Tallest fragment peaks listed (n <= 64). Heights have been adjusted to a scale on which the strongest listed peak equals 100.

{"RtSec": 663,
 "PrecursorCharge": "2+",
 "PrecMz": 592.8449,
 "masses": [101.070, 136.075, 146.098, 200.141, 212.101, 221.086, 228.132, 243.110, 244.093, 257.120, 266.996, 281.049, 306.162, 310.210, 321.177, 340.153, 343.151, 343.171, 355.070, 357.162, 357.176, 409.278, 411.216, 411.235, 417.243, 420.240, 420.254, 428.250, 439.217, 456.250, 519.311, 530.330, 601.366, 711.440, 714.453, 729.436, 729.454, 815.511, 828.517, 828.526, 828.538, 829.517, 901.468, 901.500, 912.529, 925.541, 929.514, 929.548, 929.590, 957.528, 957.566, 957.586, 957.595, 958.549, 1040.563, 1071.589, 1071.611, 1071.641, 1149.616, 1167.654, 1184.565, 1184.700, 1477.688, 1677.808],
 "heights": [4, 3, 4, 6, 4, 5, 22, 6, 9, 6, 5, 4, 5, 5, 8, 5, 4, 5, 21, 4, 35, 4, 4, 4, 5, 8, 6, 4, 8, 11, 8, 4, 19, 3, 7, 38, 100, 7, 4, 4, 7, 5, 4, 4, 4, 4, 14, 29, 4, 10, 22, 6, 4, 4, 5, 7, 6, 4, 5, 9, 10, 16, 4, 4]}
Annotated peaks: {"321.177": "y3", "420.240": "y4", "519.311": "y5", "729.454": "y7", "828.517": "y8", "957.566": "y9", "1071.611": "y10", "228.132": "b2", "357.176": "b3", "456.250": "b4", "711.440": "y7-H2O", "340.153": "b3-NH3", "439.217": "b4-NH3", "200.141": "a2", "428.250": "a4", "244.093": "internal NE", "310.210": "internal VPL", "409.278": "internal VPLV"}
ID: INEVPLVVSSK, probability 99%
Elemental formula: C53H93N13O17 | Theoretical neutral mass: 1183.6812 Da | Matched intensity: 44% | Bonds covered: 7 of 10 | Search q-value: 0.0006 | Protein's organism: Strongyloides stercoralis | Observed mass: 1183.675 Da | Residues whose order the peaks leave open: P5-L6, S9-K11

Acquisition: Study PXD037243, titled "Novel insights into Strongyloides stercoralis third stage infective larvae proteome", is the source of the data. The sample originates from Strongyloides stercoralis. Recorded for this sample: material: infective third-stage larvae (iL3); time: 3 days agar plate culture; extract: RapiGest SF in TEAB lysate, tryptic digest. Protease used: trypsin. Data acquired on TripleTOF 5600.